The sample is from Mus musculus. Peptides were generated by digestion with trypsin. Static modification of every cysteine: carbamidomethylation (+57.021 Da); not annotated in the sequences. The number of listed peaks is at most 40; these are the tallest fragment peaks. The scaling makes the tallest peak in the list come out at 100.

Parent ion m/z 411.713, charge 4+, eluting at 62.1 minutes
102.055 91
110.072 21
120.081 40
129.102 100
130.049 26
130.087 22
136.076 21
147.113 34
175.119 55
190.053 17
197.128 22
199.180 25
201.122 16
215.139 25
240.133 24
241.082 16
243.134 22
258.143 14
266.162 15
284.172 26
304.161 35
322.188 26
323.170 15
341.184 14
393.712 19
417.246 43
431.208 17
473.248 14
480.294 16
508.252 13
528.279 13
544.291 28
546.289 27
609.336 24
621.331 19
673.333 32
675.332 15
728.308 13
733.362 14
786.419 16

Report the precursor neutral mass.
1642.823 Da. Working: subtract the proton mass 1.00728 from the m/z, then multiply by 4.

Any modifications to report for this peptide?
Modified: yes (oxidation on M11).

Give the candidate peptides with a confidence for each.
QKTEEELLEIM[Oxidation]HK
Confidence: 99%
Runners-up: none close

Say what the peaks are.
102.055 [imm E], 110.072 [imm H], 120.081 [b2-H2O(2+)], 129.102 [y1-H2O], 130.087 [y1-NH3], 147.113 [y1], 240.133 [b2-NH3], 266.162 [y2-H2O], 284.172 [y2], 341.184 [b3-NH3], 393.712 [y6(2+)], 431.208 [y3], 480.294 [y4-CH4SO], 544.291 [y4], 609.336 [y5-CH4SO], 673.333 [y5], 728.308 [b6-NH3], 786.419 [y6]

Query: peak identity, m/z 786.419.
You are looking at y6 at m/z 786.419, which corresponds to the last 6 residues (LEIMHK), charge 1+.

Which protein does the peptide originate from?
Carboxylesterase 1F (Ces1f, Q91WU0), residues 287 to 299.